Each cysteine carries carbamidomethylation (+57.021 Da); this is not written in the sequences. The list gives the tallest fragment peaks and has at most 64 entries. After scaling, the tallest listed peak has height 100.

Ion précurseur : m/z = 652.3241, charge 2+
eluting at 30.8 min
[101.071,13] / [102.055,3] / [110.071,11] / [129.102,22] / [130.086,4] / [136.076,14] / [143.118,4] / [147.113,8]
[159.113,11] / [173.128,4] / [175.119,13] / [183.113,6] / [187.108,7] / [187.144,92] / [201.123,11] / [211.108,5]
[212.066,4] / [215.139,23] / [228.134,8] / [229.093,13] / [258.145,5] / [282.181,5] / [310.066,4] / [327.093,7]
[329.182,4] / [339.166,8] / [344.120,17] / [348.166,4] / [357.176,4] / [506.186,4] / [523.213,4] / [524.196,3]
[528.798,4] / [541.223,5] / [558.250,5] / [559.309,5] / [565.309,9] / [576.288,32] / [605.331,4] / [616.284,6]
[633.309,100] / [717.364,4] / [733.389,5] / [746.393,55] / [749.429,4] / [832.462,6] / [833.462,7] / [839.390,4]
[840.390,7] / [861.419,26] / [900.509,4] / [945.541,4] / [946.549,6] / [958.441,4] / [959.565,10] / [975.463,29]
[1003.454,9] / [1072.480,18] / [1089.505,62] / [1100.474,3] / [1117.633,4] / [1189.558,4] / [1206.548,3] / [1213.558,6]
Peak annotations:
175.119	y1
187.144	a2
215.139	b2
228.134	internal LN
229.093	internal NN
329.182	b3
344.120	internal NND
348.166	y2-NH3
541.223	b5-NH3
558.250	b5
576.288	y4
616.284	y5-NH3
633.309	y5
746.393	y6
861.419	y7
958.441	y8-NH3
975.463	y8
1072.480	y9-NH3
1089.505	y9
Leading candidate: TLNNDLGPNW[Trp->Kynurenin]R
How sure: 0.90
Modifications: oxidation to kynurenine on W10 | Chemical formula: C55H86N18O19 | Theoretical neutral mass: 1302.6317 Da | Measured neutral mass: 1302.634 Da | Order not fixed by the main ion series: T1-L2, P8-W10

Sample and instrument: The sample under study is from Homo sapiens. Sample details: material: right atrium biopsy; clinical group: mitral valve regurgitation; fraction: 10. The proteins were cleaved with trypsin. Acquisition details: instrument Q Exactive, fragmentation HCD.